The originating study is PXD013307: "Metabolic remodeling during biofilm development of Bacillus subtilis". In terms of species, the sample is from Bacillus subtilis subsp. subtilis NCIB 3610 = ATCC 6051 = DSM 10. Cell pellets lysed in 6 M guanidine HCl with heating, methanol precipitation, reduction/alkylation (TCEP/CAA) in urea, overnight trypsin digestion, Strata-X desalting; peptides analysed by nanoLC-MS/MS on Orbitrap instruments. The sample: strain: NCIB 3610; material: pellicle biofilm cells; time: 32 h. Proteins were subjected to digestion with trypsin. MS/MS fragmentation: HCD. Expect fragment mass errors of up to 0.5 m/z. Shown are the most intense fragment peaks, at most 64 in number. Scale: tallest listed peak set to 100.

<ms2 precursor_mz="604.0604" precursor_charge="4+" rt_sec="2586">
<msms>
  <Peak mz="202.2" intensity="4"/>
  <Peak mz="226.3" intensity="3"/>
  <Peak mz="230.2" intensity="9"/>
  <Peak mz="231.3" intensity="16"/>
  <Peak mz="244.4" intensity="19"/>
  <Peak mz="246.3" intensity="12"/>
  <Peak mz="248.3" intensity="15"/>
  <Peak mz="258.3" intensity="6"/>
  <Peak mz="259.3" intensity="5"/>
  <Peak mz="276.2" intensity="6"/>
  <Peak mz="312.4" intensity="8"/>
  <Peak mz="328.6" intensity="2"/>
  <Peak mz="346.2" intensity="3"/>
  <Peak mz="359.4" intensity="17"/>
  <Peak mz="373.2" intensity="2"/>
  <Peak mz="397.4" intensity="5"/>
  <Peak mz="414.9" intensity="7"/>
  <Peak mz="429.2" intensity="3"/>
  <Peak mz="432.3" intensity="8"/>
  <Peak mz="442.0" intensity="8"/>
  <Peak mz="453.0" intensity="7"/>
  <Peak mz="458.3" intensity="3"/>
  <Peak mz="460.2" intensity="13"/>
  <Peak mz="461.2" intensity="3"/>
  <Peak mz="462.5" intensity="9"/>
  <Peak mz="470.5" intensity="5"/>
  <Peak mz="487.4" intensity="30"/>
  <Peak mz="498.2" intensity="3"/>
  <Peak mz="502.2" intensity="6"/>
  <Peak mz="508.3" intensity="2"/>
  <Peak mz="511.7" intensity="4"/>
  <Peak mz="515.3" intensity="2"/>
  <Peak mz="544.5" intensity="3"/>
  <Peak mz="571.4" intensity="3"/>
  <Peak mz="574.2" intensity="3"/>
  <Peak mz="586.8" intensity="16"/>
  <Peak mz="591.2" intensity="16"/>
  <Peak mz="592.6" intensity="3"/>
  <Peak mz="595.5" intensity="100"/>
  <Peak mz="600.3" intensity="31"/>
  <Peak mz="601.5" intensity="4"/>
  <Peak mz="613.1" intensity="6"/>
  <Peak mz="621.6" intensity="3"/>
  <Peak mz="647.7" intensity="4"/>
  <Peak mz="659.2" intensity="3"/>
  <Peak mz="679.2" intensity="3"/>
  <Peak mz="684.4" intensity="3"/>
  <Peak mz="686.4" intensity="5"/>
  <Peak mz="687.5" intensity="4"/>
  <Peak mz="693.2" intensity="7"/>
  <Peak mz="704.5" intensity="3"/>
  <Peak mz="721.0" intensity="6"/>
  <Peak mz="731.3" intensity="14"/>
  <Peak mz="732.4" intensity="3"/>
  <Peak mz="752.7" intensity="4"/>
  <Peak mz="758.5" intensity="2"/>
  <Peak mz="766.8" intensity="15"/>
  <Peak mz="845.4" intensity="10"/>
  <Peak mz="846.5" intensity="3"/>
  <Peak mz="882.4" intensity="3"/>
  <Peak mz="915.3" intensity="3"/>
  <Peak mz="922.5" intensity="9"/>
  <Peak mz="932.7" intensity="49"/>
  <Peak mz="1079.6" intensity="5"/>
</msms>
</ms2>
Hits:
  KREDGSAELTHC(+57.02)FPVDITIPK, probability 90%
Mods: carbamidomethylation on C12; Elemental formula: C105H169N29O34S; Theoretical neutral mass: 2412.2107 Da; Cleavages seen: 8 of 20; Protein: Stage VI sporulation protein D (spoVID, P37963); Residues: 79-99; Taxon: Bacillus subtilis; Precursor neutral mass: 2412.212 Da
Assignments: 244.4 is y2, 442.0 is y8++, 458.3 is y4, 462.5 is b12+++, 544.5 is b10++, 571.4 is y5, 595.5 is y10++, 686.4 is y6, 766.8 is b13++, 845.4 is a8, 882.4 is y8